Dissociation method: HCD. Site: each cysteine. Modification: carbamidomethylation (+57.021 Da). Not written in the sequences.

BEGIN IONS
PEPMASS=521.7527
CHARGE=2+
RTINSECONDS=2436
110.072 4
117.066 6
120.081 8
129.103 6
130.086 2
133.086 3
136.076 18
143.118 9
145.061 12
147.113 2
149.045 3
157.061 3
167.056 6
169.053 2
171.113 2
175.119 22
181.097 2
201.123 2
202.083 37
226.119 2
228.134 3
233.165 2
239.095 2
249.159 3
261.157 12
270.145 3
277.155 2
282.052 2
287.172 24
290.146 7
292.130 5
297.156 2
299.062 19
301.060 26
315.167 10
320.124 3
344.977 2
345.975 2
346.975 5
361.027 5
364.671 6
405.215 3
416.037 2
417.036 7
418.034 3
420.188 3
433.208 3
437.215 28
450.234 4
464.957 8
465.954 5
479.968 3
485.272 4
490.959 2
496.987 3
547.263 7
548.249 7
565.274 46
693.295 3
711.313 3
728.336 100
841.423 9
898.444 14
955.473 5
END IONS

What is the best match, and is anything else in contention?
SGGLYQFDR
Posterior probability: 0.99

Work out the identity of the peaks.
117.066 a2
120.081 immonium F
136.076 immonium Y
143.118 internal GL-CO
145.061 b2
171.113 internal GL
175.119 y1
202.083 b3
228.134 internal GGL
249.159 internal LY-CO
277.155 internal LY
287.172 a4
290.146 y2
292.130 internal YQ
297.156 b4-H2O
315.167 b4
364.671 y5^2
405.215 internal LYQ
420.188 y3-NH3
437.215 y3
547.263 y4-H2O
548.249 y4-NH3
565.274 y4
711.313 y5-NH3
728.336 y5
841.423 y6
898.444 y7
955.473 y8

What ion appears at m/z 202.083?
Peak m/z 202.083 -> b3: the first 3 residues (SGG), charge 1+.

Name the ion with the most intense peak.
m/z 728.336: y5, the last 5 residues (YQFDR), charge 1+.